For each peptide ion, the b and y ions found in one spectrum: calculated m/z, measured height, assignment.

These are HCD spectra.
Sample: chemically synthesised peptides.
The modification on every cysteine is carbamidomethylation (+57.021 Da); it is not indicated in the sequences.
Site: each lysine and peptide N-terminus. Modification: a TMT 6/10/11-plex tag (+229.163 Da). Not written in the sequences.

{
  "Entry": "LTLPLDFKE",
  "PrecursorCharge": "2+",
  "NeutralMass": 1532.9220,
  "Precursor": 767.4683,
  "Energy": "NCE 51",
  "masses": [343.25, 444.30, 505.32, 557.39, 652.39, 654.44, 767.41, 880.50, 882.55, 977.55],
  "heights": [100, 75, 13, 14, 13, 2, 4, 1, 2, 3],
  "annotation": ["b1", "b2", "y2", "b3", "y3", "b4", "y4", "y5", "b6", "y6"]
}

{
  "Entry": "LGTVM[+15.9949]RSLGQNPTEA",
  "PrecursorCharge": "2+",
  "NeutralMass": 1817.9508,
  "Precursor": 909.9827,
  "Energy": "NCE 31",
  "masses": [219.10, 320.15, 343.25, 400.28, 417.20, 495.78, 501.32, 531.24, 552.33, 580.84, 600.39, 644.87, 659.30, 701.89, 716.32, 747.43, 750.41, 800.94, 829.41, 865.46, 903.53, 916.44, 990.56, 1072.54, 1103.64, 1160.67, 1219.57, 1288.72, 1318.64, 1402.77, 1476.71],
  "heights": [6, 8, 60, 17, 92, 4, 19, 23, 4, 3, 17, 13, 1, 69, 5, 10, 12, 44, 5, 100, 3, 3, 3, 6, 8, 4, 3, 8, 4, 15, 10],
  "annotation": ["y2", "y3", "b1", "b2", "y4", "b7++", "b3", "y5", "b8++", "b9++", "b4", "b10++", "y6", "b11++", "y7", "b5", "b12++", "b13++", "y8", "b14++", "b6", "y9", "b7", "y10", "b8", "b9", "y11", "b10", "y12", "b11", "y14"]
}

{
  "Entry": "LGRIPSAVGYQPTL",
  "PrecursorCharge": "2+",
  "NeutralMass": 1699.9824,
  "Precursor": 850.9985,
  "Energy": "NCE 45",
  "masses": [132.10, 233.15, 330.20, 343.25, 400.28, 462.80, 512.33, 540.84, 556.38, 622.37, 669.46, 686.40, 853.55, 924.58, 1023.65, 1080.67, 1243.74, 1371.79],
  "heights": [14, 100, 32, 43, 21, 33, 24, 54, 65, 8, 11, 5, 10, 19, 3, 27, 6, 3],
  "annotation": ["y1", "y2", "y3", "b1", "b2", "b7++", "b8++", "b9++", "b3", "b10++", "b4", "b11++", "b6", "b7", "b8", "b9", "b10", "b11"]
}

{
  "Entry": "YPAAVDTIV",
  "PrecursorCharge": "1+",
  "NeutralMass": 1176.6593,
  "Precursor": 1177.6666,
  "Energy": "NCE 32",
  "masses": [393.23, 490.29, 561.32, 632.36, 731.43, 785.44, 846.46, 947.50, 1060.59],
  "heights": [100, 9, 30, 57, 30, 12, 63, 32, 17],
  "annotation": ["b1", "b2", "b3", "b4", "b5", "y8", "b6", "b7", "b8"]
}

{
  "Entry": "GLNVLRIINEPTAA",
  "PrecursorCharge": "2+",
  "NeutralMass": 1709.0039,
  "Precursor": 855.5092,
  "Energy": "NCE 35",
  "masses": [161.09, 262.14, 287.19, 359.19, 400.28, 498.33, 514.32, 554.87, 611.90, 613.39, 676.42, 724.94, 726.47, 775.47, 810.99, 882.57, 984.55, 995.66, 1097.63, 1108.74, 1196.70, 1222.78, 1310.74, 1351.83, 1423.83],
  "heights": [6, 11, 21, 49, 14, 8, 21, 8, 38, 31, 100, 35, 15, 60, 29, 6, 5, 5, 8, 6, 9, 8, 10, 23, 8],
  "annotation": ["y2", "y3", "b1", "y4", "b2", "b7++", "b3", "b8++", "b9++", "b4", "b10++", "b11++", "b5", "b12++", "b13++", "b6", "y9", "b7", "y10", "b8", "y11", "b9", "y12", "b10", "y13"]
}

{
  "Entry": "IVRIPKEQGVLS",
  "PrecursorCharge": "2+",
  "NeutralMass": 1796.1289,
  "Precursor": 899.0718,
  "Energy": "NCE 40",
  "masses": [219.13, 343.25, 442.32, 583.41, 598.42, 647.93, 678.41, 711.51, 711.96, 740.47, 790.01, 846.55, 1086.64, 1199.72],
  "heights": [4, 67, 26, 7, 45, 29, 3, 8, 39, 100, 37, 10, 22, 5],
  "annotation": ["y2", "b1", "b2", "b6++", "b3", "b7++", "y10++", "b4", "b8++", "b9++", "b10++", "b11++", "y8", "y9"]
}

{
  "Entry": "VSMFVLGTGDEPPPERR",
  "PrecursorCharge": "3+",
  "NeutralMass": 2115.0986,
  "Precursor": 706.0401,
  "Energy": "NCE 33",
  "masses": [166.11, 175.12, 327.69, 329.24, 331.22, 376.21, 416.27, 440.74, 526.76, 547.31, 557.32, 654.37, 694.38, 751.42, 793.45, 894.44, 906.53, 963.55, 971.50, 1064.60, 1210.58, 1236.65, 1365.69],
  "heights": [12, 14, 14, 6, 7, 100, 3, 27, 2, 11, 6, 7, 28, 13, 35, 14, 16, 6, 8, 6, 2, 18, 19],
  "annotation": ["y2++", "y1", "y5++", "b1", "y2", "y6++", "b2", "y7++", "y9++", "b3", "y4", "y5", "b4", "y6", "b5", "y16++", "b6", "b7", "b16++", "b8", "y11", "b10", "b11"]
}

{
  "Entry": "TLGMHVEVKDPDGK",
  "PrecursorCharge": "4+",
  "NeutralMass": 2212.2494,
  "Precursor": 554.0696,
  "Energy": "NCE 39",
  "masses": [323.19, 331.22, 376.28, 385.22, 433.30, 434.75, 444.30, 482.29, 485.29, 499.27, 501.32, 523.63, 527.97, 548.32, 548.80, 559.33, 594.33, 608.87, 632.36, 645.38, 673.39, 722.92, 760.40, 769.42, 784.95, 868.49],
  "heights": [5, 5, 8, 65, 45, 13, 5, 1, 7, 22, 45, 30, 6, 9, 3, 16, 3, 23, 100, 66, 51, 36, 7, 11, 2, 2],
  "annotation": ["y4++", "b1", "y1", "b5++", "y2", "b6++", "b2", "y9+++", "b9+++", "b7++", "b3", "b10+++", "y10+++", "y3", "b8++", "y6++", "b12+++", "y7++", "b4", "y4", "y8++", "y9++", "y5", "b5", "b10++", "b6"]
}

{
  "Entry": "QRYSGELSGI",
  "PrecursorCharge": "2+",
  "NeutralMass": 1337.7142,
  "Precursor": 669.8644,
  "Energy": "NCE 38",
  "masses": [132.10, 189.12, 276.16, 358.23, 389.24, 411.23, 475.75, 514.33, 532.29, 575.30, 575.81, 604.32, 764.43, 821.45, 950.49, 981.50, 1063.57, 1150.61, 1207.63],
  "heights": [25, 31, 15, 5, 2, 6, 100, 4, 28, 2, 41, 31, 1, 3, 29, 2, 8, 4, 4],
  "annotation": ["y1", "y2", "y3", "b1", "y4", "b5++", "b6++", "b2", "b7++", "y6", "b8++", "b9++", "b4", "b5", "b6", "y9", "b7", "b8", "b9"]
}

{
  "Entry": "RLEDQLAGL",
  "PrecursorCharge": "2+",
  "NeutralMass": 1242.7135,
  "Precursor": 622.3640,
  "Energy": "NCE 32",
  "masses": [132.10, 189.12, 260.16, 372.22, 436.25, 492.79, 501.30, 528.31, 556.82, 743.42, 871.48, 984.57, 1055.60],
  "heights": [11, 26, 11, 79, 53, 68, 5, 100, 47, 26, 11, 11, 5],
  "annotation": ["y1", "y2", "y3", "b4++", "b5++", "b6++", "y5", "b7++", "b8++", "b4", "b5", "b6", "b7"]
}

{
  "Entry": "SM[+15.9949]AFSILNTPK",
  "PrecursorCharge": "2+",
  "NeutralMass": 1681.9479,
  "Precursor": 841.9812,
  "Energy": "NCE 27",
  "masses": [317.20, 376.28, 464.24, 473.33, 535.27, 574.38, 682.34, 688.42, 769.38, 801.50, 882.46, 914.59, 995.54, 1001.62, 1109.59, 1148.69, 1210.63, 1219.72],
  "heights": [12, 9, 6, 100, 12, 27, 18, 27, 12, 61, 18, 9, 18, 15, 12, 9, 24, 6],
  "annotation": ["b1", "y1", "b2", "y2", "b3", "y3", "b4", "y4", "b5", "y5", "b6", "y6", "b7", "y7", "b8", "y8", "b9", "y9"]
}

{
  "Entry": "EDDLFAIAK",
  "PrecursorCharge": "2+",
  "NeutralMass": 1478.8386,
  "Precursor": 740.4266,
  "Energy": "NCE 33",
  "masses": [359.21, 376.28, 447.31, 474.24, 560.40, 589.27, 631.43, 702.35, 778.50, 849.42, 891.59, 920.46, 1006.61, 1033.54, 1104.58, 1121.64],
  "heights": [22, 49, 66, 46, 29, 100, 34, 30, 25, 27, 38, 32, 16, 23, 11, 8],
  "annotation": ["b1", "y1", "y2", "b2", "y3", "b3", "y4", "b4", "y5", "b5", "y6", "b6", "y7", "b7", "b8", "y8"]
}

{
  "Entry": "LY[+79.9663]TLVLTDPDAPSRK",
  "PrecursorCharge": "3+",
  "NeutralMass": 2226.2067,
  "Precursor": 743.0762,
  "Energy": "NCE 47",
  "masses": [266.69, 343.25, 358.73, 376.28, 394.25, 451.77, 500.29, 586.28, 619.41, 664.87, 687.33, 716.46, 787.50, 800.42, 899.48, 902.53, 999.58, 1012.57, 1228.64],
  "heights": [2, 39, 10, 42, 100, 2, 36, 23, 1, 1, 33, 5, 25, 28, 15, 2, 16, 1, 2],
  "annotation": ["y2++", "b1", "y4++", "y1", "y5++", "y6++", "y7++", "b2", "y3", "y10++", "b3", "y4", "y5", "b4", "b5", "y6", "y7", "b6", "b8"]
}

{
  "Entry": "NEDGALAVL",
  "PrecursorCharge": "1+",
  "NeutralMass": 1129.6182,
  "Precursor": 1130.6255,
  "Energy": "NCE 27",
  "masses": [344.21, 473.26, 588.28, 645.30, 716.34, 829.43, 900.46, 999.53],
  "heights": [7, 12, 55, 8, 39, 64, 92, 100],
  "annotation": ["b1", "b2", "b3", "b4", "b5", "b6", "b7", "b8"]
}